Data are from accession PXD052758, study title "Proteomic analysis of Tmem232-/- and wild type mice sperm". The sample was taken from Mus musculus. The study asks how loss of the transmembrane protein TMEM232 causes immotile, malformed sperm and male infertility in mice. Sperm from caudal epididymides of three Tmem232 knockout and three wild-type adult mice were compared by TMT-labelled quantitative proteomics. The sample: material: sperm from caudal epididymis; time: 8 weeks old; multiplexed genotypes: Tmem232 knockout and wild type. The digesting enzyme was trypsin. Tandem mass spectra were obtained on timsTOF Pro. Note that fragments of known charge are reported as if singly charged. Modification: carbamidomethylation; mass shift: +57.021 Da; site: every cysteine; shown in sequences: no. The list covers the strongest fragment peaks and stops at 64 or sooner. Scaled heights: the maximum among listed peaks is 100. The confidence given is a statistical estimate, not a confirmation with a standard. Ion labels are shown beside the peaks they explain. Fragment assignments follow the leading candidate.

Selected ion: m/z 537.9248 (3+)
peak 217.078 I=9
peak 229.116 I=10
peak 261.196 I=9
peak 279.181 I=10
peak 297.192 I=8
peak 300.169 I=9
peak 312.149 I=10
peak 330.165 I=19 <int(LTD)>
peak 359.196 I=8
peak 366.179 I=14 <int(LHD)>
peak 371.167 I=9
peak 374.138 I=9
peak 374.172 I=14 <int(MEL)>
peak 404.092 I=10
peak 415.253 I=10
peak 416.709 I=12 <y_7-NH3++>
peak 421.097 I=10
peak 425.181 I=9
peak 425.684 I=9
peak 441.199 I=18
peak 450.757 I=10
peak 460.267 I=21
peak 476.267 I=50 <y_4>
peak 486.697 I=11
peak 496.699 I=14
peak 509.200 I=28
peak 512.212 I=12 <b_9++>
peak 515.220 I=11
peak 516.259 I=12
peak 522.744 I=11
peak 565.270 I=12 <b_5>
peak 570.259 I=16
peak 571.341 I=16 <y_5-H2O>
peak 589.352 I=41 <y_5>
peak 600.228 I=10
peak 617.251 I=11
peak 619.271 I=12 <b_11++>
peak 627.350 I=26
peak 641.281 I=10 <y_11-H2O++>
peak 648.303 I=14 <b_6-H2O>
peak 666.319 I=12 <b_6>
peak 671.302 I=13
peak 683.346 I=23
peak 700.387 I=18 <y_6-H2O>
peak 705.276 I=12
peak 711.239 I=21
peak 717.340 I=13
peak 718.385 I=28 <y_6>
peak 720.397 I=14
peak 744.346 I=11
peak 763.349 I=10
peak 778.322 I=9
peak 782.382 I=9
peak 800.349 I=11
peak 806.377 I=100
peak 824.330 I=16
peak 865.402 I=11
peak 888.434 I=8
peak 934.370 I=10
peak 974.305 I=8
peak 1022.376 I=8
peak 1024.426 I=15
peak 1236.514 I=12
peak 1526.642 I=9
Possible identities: {"AQLHDTN(-nh3)MELTDLK": "70%"}
Measured neutral mass: 1610.753 Da